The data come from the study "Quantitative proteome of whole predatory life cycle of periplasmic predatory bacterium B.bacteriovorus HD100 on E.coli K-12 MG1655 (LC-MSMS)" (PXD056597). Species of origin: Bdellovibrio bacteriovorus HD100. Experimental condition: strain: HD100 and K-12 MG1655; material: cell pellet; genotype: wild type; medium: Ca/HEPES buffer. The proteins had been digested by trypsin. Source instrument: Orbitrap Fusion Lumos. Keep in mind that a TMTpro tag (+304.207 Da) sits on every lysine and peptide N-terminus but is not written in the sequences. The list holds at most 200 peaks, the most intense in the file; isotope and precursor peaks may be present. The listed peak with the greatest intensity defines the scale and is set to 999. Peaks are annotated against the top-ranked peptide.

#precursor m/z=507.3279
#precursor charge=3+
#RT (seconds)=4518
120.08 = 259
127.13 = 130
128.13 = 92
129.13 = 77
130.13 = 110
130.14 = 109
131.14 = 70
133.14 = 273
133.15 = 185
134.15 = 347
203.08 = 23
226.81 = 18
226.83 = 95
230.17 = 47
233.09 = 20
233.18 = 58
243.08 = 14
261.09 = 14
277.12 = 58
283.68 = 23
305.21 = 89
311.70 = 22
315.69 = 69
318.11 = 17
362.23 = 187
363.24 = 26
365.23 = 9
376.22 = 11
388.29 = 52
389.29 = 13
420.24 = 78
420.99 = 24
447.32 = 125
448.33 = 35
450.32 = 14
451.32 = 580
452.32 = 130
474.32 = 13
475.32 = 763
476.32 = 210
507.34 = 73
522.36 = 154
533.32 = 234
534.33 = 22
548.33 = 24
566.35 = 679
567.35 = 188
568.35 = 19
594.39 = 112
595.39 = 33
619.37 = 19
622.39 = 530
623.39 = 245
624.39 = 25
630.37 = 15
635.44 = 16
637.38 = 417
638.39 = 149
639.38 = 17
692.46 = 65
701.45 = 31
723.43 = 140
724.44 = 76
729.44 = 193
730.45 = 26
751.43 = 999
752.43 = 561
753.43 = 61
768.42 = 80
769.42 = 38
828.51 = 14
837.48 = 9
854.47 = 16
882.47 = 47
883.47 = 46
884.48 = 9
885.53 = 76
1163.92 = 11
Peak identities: 451.32 y1 | 522.36 y2 | 635.44 y3 | 692.46 y4 | 420.24 b1 | 533.32 b2 | 630.37 b3 | 729.44 b4 | 828.51 b5 | 885.53 b6 | 701.45 a4 | 305.21 tag ion | 127.13 tag reporter | 128.13 tag reporter | 129.13 tag reporter | 130.13 tag reporter | 130.14 tag reporter | 131.14 tag reporter | 133.14 tag reporter | 133.15 tag reporter | 134.15 tag reporter | 452.32 y1 M+1 | 534.33 b2 M+1 | 730.45 b4 M+1
Top candidate: DIPVVGLAK (prob. 0.99)
Mods: only the fixed ones; Mass error: -0.8 ppm; Explained intensity: 31%; Species: Bdellovibrio bacteriovorus
Apparently also in the isolation window: GLFEMADK, charge 3, m/z 506.95; its peaks: 475.32 b2 | 566.35 y2 | 622.39 b3 | 637.38 y3 | 751.43 b4 | 768.42 y4 | 882.47 b5